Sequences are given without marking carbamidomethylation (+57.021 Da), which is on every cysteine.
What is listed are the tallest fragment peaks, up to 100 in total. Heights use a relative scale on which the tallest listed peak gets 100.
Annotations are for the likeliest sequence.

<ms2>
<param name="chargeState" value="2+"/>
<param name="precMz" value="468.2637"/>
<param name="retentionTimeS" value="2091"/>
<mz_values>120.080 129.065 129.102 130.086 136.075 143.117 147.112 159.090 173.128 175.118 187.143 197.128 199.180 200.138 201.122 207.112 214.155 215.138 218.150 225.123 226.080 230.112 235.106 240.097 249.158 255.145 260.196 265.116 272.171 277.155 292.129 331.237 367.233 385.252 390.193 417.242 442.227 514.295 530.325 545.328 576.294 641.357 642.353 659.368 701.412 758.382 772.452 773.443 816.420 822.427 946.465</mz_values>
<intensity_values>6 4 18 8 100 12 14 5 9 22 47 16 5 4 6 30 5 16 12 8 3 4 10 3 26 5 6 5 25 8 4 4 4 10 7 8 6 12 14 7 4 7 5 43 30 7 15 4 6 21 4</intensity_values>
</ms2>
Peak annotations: 175.118 y1 +R; 417.242 y3 +IE; 530.325 y4 +L; 659.368 y5 +E; 822.427 y6 +Y; 277.155 b2 +LY; 641.357 y5-H2O; 249.158 a2; 136.075 Imm-Y
Call: LYELIER
Confidence: 95%
Other candidates: none in contention
Modifications: none
Molecular formula: C43H70N10O13
Theoretical neutral mass: 934.5124 Da
Precursor mass error: +0.5 ppm
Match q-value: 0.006
Protein: LEM protein 2 (lem-2, Q9XTB5)
Order not fixed by the main ion series: I5-E6

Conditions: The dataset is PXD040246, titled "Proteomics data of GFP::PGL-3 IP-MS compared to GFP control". Sample species: Caenorhabditis elegans. The sample: material: embryos; treatment: heat stress (26 °C); extract: GFP-Trap immunoprecipitation. The proteins were cleaved with trypsin. MS instrument: Orbitrap Exploris 480 | fragmentation: HCD.